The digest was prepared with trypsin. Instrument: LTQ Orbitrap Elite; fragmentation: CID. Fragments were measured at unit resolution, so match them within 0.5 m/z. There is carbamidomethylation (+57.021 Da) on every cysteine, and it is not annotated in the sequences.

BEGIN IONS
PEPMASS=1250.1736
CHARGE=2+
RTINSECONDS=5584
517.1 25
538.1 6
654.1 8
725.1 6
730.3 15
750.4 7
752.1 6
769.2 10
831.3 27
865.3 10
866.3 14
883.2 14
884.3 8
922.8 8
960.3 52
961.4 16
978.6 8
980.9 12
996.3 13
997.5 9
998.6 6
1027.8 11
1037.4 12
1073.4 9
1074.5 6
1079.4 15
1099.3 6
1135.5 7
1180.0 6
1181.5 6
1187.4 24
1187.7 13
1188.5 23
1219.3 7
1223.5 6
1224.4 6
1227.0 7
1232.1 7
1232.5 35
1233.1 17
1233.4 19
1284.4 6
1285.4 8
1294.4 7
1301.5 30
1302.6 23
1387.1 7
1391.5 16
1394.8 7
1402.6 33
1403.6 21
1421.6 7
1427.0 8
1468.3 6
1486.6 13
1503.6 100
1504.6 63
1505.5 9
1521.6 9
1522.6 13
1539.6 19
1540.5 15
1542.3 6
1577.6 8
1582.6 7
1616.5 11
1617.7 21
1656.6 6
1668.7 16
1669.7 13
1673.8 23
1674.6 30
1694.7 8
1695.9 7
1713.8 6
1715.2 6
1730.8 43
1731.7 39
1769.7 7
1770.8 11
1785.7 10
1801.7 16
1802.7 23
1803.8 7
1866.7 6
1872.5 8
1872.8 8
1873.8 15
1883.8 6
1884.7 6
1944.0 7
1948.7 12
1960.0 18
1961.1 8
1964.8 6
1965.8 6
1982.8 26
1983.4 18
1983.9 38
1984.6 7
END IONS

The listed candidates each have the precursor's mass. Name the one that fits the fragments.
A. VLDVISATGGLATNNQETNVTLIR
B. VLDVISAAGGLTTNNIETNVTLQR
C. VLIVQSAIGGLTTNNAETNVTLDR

(B)

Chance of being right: 0.99
Peaks accounted for: y4 = 517.1, y6 = 730.3, b8 = 769.2, y7 = 831.3, b10-H2O = 865.3, y16++ or b10-NH3 = 866.3, b10 = 883.2, b10 iso1 = 884.3, y8 = 960.3, y8 iso1 = 961.4, b11-H2O = 978.6, b11 = 996.3, y9 = 1073.4, y9 iso1 = 1074.5, b12-H2O = 1079.4, y10 = 1187.4, b14-H2O = 1294.4, y11 = 1301.5, y11 iso1 = 1302.6, y12 = 1402.6, y12 iso1 = 1403.6, y13-NH3 = 1486.6, y13 = 1503.6, y13 iso1 = 1504.6, b16-H2O = 1521.6, b16-NH3 = 1522.6, b16 = 1539.6, b16 iso1 = 1540.5, y14 = 1616.5, y15-NH3 = 1656.6, b17 = 1668.7, b17 iso1 = 1669.7, y15 = 1673.8, y15 iso1 = 1674.6, y16-NH3 = 1713.8, y16 = 1730.8, y16 iso1 = 1731.7, b18 = 1769.7, y17 = 1801.7, b19-NH3 = 1866.7, y18 = 1872.8, b19 = 1883.8, b19 iso1 = 1884.7, y19 = 1960.0, y19 iso1 = 1961.1, b20-H2O = 1964.8, b20 = 1982.8